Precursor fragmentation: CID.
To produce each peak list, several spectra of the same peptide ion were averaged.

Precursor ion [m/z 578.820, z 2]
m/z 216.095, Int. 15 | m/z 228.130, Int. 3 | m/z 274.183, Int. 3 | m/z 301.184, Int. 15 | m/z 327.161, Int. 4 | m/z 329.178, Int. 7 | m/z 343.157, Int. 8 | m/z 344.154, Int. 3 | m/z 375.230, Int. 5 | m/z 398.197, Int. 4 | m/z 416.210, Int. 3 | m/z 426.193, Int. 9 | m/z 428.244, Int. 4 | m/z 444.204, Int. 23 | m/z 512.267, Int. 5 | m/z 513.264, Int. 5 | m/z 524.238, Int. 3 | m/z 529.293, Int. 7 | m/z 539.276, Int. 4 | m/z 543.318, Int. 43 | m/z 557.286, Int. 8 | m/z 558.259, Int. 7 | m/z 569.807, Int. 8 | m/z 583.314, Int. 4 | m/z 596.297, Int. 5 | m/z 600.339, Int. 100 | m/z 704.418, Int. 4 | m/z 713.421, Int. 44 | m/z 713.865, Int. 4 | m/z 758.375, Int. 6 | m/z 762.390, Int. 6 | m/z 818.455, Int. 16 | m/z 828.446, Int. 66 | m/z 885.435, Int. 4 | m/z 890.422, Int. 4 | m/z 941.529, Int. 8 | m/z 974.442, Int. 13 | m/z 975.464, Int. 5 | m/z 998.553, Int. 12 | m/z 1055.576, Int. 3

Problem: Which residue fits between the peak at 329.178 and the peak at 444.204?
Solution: Peak-to-peak difference 115.026; matches aspartate (D), residue mass 115.027.

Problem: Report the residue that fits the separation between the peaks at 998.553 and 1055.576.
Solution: Observed difference: 57.023. Matching residue: glycine (G). Residue mass: 57.021.

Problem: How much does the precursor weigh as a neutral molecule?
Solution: By the relation M = (m/z − 1.00728) × 2, M is 1155.625 Da.

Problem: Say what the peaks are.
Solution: 274.183 -> y2, 375.230 -> y3, 543.318 -> y5, 600.339 -> y6, 713.421 -> y7, 828.446 -> y8, 941.529 -> y9, 998.553 -> y10, 1055.576 -> y11, 216.095 -> b3, 329.178 -> b4, 444.204 -> b5, 557.286 -> b6, 583.314 -> y6-NH3, 426.193 -> b5-H2O, 539.276 -> b6-H2O, 596.297 -> b7-H2O, 301.184 -> a4, 416.210 -> a5, 529.293 -> a6, 569.807 -> precursor-H2O++, 228.130 -> int. GGL, 327.161 -> int. GPAT, 343.157 -> int. GGLD, 344.154 -> int. GGLD isotope

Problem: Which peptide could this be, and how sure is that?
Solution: TGGLDLGPATVR, 99%

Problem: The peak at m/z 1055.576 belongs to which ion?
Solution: m/z 1055.576: y11, the last 11 residues (GGLDLGPATVR), charge 1+.

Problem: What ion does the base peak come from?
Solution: The signal at m/z 600.339 corresponds to y6, namely the last 6 residues (GPATVR), charge 1+.

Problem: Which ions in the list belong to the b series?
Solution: b3, b4, b5 and b6.

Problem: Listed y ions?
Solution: y2, y3, y5, y6, y7, y8, y9, y10 and y11.